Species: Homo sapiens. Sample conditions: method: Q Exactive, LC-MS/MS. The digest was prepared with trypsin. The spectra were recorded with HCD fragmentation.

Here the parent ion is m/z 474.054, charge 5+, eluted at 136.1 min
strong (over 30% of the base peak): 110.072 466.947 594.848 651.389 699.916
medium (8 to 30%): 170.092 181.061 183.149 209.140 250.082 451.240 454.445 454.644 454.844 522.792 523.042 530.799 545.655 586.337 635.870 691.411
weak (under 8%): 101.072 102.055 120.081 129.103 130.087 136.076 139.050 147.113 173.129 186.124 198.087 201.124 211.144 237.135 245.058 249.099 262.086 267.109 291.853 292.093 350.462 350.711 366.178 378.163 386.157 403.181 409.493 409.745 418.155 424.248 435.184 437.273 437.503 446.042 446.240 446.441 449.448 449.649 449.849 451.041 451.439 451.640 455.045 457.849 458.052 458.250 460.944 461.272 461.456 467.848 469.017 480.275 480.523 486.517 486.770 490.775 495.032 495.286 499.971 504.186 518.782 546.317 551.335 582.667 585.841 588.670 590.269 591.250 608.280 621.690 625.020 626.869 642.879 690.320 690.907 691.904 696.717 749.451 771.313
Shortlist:
  NM(ox)QNVEHVPLSLDRAMRLVK, 0.99
Modified residues: oxidation on M2
Chemical formula: C100H172N32O30S2
Calculated monoisotopic mass: 2365.2359 Da
Share of listed intensity explained: 58%
Protein match: Proteasome subunit beta type-1 (PSMB1, P20618)
Organism: Homo sapiens
Precursor neutral mass: 2365.234 Da
Order not fixed by the main ion series: N1-M2, Q3-N4, L12-D13, R14-V19
Labelled peaks: {"101.072": "immonium Q", "102.055": "immonium E", "110.072": "immonium H", "129.103": "y1-H2O", "130.087": "y1-NH3", "147.113": "y1", "173.129": "int LS-CO", "183.149": "int PL-CO", "198.087": "b2-CH4SO", "201.124": "int LS", "209.140": "int HV-CO", "211.144": "int PL", "237.135": "int HV", "245.058": "b2-NH3", "249.099": "int EH-H2O", "262.086": "b2", "267.109": "int EH", "291.853": "y7+++", "350.711": "y6-NH3++", "366.178": "int VEH", "435.184": "b7++", "437.273": "y7++", "466.947": "y12+++", "499.971": "y13+++", "504.186": "b4", "545.655": "y14+++", "551.335": "y9++", "585.841": "y10-H2O++", "586.337": "y10-NH3++", "588.670": "y15+++", "594.848": "y10++", "621.690": "y16+++", "642.879": "y11-NH3++", "651.389": "y11++", "690.907": "y12-H2O++", "699.916": "y12++", "749.451": "y13++"}